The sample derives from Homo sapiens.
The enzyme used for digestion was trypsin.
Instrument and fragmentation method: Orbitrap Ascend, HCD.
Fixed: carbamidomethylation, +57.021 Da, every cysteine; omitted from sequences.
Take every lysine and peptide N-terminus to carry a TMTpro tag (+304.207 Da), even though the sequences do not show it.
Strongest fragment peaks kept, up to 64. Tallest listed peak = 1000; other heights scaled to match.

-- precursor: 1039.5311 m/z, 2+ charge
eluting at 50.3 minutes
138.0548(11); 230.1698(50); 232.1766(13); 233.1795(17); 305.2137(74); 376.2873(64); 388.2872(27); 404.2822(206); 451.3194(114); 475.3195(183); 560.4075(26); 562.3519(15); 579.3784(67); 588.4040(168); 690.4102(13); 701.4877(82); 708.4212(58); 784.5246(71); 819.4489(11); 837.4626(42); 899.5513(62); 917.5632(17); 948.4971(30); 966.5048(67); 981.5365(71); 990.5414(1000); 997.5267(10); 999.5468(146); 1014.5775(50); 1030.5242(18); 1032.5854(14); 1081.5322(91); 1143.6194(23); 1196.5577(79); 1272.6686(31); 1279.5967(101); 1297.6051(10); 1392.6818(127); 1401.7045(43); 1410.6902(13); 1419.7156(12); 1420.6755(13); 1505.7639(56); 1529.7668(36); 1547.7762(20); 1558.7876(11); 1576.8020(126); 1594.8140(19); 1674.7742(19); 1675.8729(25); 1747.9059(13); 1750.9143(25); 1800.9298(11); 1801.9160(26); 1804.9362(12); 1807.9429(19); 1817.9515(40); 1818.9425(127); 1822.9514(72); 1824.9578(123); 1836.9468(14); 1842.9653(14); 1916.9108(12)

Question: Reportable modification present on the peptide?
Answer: Yes, the following: phosphorylation on T5.

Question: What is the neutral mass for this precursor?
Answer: The value is 2077.048 Da, the product of (m/z − 1.00728) and 2.

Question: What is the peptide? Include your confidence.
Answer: VAILT(ph)DDEEEQK
Match probability: 0.99

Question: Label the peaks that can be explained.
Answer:
- 305.21: tag ion
- 376.29: a_1
- 404.28: b_1
- 451.32: y_1
- 475.32: b_2
- 560.41: a_3
- 562.35: y_2-NH3
- 579.38: y_2
- 588.40: b_3
- 690.41: y_3-H2O
- 701.49: b_4
- 708.42: y_3
- 784.52: b_5-H3PO4
- 819.45: y_4-H2O
- 837.46: y_4
- 899.55: b_6-H3PO4
- 948.50: y_5-H2O
- 966.50: y_5
- 990.54: prec-H3PO4^2+
- 997.53: b_6
- 1014.58: b_7-H3PO4
- 1030.52: prec-H2O^2+
- 1081.53: y_6
- 1143.62: b_8-H3PO4
- 1196.56: y_7
- 1272.67: b_9-H3PO4
- 1279.60: y_8-H3PO4
- 1392.68: y_9-H3PO4
- 1401.70: b_10-H3PO4
- 1505.76: y_10-H3PO4
- 1529.77: b_11-H3PO4
- 1576.80: y_11-H3PO4
- 1674.77: y_11

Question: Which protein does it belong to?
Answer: Major facilitator superfamily domain-containing protein 6 (MFSD6, Q6ZSS7), residues 6 to 17.